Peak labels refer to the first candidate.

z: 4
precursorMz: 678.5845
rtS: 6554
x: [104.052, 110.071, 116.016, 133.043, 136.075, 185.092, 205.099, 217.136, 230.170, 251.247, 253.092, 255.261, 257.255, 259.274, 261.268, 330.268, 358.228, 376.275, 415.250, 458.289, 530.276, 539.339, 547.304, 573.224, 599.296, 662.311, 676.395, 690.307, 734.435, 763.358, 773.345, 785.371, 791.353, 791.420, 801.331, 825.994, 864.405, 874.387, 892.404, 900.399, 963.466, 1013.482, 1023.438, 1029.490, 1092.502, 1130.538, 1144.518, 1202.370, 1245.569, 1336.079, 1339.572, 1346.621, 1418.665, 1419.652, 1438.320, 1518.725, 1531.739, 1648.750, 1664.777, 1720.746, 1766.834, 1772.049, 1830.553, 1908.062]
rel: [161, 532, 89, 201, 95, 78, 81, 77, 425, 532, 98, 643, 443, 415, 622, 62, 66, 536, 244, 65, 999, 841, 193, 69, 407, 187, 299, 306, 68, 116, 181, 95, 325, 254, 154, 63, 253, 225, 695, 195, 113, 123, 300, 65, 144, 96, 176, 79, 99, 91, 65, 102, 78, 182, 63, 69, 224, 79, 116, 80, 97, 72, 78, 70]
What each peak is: b4 530.276; y2 539.339; b7 892.404; y1 376.275; immonium H 110.071; intact tag 230.170; b6 791.353; b5 690.307; b8 1023.438; y3 676.395; y4 791.420; a7 864.405; b3 415.250; b7-H2O 874.387; immonium C(cam) 133.043; a5 662.311; b6-H2O 773.345; immonium M 104.052; y7 1092.502; a6 763.358; y6 963.466; y9-NH3 1346.621; DH internal 253.092; y18+++ 785.371; immonium Y 136.075; b2 358.228
Best candidate: [+229.1629]-AGGDC[+57.0215]TTMLVLDREGDDHYK[+229.1629] (confidence 0.99)
Modifications: a TMT 6/10/11-plex tag on the N-terminus, carbamidomethylation on C5 and a TMT 6/10/11-plex tag on K20 | Elemental formula: C108[13C]8H185N29[15N]2O39S2 | Mass error: -0.3 ppm | Explained intensity: 55% | Source protein: Na(+)/H(+) exchange regulatory cofactor NHE-RF1 (MGAL_10B090183, A0A8B6EU84) | Position in protein: 266-285 | Species: Mytilus galloprovincialis | Order taken from the database: A1-G2, L9-R13, G15-D16

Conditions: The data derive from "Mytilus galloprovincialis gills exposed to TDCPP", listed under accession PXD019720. Organism: Mytilus galloprovincialis. The protein sample was treated with trypsin for digestion. The instrument used was LTQ Orbitrap Elite.